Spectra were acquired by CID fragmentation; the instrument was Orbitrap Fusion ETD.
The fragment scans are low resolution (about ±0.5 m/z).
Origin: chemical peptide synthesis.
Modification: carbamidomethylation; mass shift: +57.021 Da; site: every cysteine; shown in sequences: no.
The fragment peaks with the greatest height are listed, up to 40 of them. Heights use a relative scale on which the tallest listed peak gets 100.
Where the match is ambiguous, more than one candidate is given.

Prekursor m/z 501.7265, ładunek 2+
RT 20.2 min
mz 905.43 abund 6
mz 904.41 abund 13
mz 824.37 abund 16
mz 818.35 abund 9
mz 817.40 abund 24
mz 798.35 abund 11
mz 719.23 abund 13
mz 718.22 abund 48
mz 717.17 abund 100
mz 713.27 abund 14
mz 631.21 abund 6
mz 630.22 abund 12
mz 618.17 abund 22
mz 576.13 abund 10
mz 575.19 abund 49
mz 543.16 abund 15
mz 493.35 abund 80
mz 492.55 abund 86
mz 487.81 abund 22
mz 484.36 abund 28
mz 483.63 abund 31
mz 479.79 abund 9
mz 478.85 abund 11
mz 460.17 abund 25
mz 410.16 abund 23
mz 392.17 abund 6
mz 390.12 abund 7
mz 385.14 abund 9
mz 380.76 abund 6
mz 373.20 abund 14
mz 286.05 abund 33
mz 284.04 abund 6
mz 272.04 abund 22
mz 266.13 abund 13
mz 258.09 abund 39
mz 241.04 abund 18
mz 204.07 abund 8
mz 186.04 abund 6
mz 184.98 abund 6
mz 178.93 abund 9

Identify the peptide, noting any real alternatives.
1) WVVSHQSC (90%)

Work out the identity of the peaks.
y1 (178.93); a2 (258.09); y2 or y4^2 (266.13); b2 (286.05); b3 (385.14); p-H2O^2 (492.55); y5 (618.17); y6 (717.17); y6 13C (718.22); y7-H2O (798.35); b7 (824.37)

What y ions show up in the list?
y1, y5 and y6.

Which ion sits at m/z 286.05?
At m/z 286.05: b2, corresponding to the first 2 residues (WV), charge 1+.

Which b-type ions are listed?
b2, b3 and b7.